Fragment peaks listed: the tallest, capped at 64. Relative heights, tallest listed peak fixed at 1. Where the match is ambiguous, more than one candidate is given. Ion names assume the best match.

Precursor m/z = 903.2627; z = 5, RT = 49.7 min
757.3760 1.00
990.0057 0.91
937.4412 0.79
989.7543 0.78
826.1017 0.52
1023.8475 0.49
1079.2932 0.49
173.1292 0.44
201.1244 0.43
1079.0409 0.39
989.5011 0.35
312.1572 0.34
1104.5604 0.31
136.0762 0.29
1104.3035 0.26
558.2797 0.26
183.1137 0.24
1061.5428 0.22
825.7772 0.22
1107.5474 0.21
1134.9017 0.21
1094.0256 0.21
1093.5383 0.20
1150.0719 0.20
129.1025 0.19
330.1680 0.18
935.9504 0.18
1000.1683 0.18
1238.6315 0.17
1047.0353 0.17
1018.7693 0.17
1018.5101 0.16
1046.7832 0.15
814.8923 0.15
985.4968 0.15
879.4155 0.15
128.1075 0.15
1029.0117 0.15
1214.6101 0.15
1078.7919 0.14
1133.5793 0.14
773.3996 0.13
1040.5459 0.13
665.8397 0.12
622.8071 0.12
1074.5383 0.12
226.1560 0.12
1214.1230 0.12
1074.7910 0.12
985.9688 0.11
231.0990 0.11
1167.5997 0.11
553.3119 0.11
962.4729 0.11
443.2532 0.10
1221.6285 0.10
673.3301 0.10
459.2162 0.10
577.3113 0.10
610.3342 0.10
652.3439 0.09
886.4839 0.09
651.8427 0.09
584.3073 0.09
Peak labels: 937.4412 -> y7; 1107.5474 -> y9; 622.8071 -> y10^2+; 673.3301 -> y11^2+; 757.3760 -> y13^2+; 814.8923 -> y14^2+; 879.4155 -> y15^2+; 935.9504 -> y16^2+; 985.4968 -> y17^2+; 1029.0117 -> y18^2+; 1093.5383 -> y19^2+; 1150.0719 -> y20^2+; 1214.1230 -> y21^2+; 1000.1683 -> y26^3+; 1023.8475 -> y27^3+; 1061.5428 -> y28^3+; 1134.9017 -> y30^3+; 201.1244 -> b2; 330.1680 -> b3; 443.2532 -> b4; 558.2797 -> b5; 1167.5997 -> b11; 584.3073 -> b11^2+; 665.8397 -> b12^2+; 183.1137 -> b2-H2O; 312.1572 -> b3-H2O; 173.1292 -> a2; 226.1560 -> internal PK; 231.0990 -> internal TE; 553.3119 -> internal PKQQA; 577.3113 -> internal PATHGI; 610.3342 -> internal PKQQAG; 136.0762 -> immonium Y
Best hit: VTELDPKQQAGYLADEDVLKIESVLEDPATHGIPSWMFNR, 0.99
Elemental formula: C201H311N51O65S | Theoretical neutral mass: 4511.2319 Da | Error: +10.0 ppm | Share of listed intensity explained: 52% | Species: Methanococcus maripaludis | Precursor neutral mass: 4511.277 Da | Order not shown by the fragments: V1-T2, P6-A10, D15-L19, P28-A29, G32-I33, P34-R40

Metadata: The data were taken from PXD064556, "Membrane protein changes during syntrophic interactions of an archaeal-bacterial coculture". The study's record names Nitratidesulfovibrio vulgaris str. Hildenborough and Methanococcus maripaludis S2. Conditions of this sample: material: whole cells; medium: CCMA medium, anaerobic, 37 °C; time: stationary phase. Digestion of the proteins employed trypsin. How were the spectra acquired? On Orbitrap Exploris 480, using HCD.